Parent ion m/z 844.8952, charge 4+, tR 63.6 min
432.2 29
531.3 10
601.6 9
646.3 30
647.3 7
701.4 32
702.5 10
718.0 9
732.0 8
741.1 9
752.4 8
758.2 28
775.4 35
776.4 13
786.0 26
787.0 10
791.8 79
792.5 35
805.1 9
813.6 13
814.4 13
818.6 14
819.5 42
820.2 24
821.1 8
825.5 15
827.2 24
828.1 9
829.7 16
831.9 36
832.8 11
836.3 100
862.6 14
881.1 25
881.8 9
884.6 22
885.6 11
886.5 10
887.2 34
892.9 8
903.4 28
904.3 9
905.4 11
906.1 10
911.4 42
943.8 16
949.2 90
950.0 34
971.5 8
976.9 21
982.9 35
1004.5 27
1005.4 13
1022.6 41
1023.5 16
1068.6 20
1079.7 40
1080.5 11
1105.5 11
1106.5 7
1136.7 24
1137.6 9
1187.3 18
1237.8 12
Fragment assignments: 432.2 (y3+ +QER) | 531.3 (y4+ +V) | 646.3 (y5+ +D) | 775.4 (y6+ +E) | 903.4 (y7+ +Q) | 1004.5 (y8+ +T) | 1105.5 (y9+ +T) | 741.1 (y12++ +FNN) | 701.4 (b4+) | 718.0 (b10++) | 884.6 (b13++ +SDM) | 949.2 (b14++ +E) | 1022.6 (b15++ +F) | 1079.7 (b16++ +N) | 1136.7 (b17++ +N) | 1187.3 (b18++ +T) | 1237.8 (b19++ +T) | 732.0 (y12-H2O++) | 752.4 (b11-H2O++) | 647.3 (y5+ M+1) | 702.5 (b4+ M+1) | 776.4 (y6+ M+1) | 904.3 (y7+ M+1) | 1005.4 (y8+ M+1) | 1106.5 (y9+ M+1)
First choice: [TMTpro]-APLDPELHQESDMEFNNTTQEDVQER
Confidence: 99%
Competing matches: none
Mods: a TMTpro tag on the N-terminus
Chemical formula: C135[13C]7H219N37[15N]2O54S
Theoretical neutral mass: 3375.5486 Da
Mass error: +0.9 ppm
Backbone bonds with an ion: 13 of 25
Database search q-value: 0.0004
Taxon: Homo sapiens
Precursor neutral mass: 3375.552 Da
Order not fixed by the main ion series: A1-D4, P5-E10, S11-M13, Q24-R26

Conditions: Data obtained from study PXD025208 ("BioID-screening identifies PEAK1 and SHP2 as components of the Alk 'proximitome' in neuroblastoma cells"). Taxon: Homo sapiens. Recorded for this sample: strain: neuroblastoma cell line expressing inducible ALK-BirA*; material: cells; extract: streptavidin pull-down of biotinylated proteins. Digestion of the proteins employed trypsin. Which instrument and fragmentation? Orbitrap Fusion Lumos and CID. Fragment tolerance: 0.5 m/z.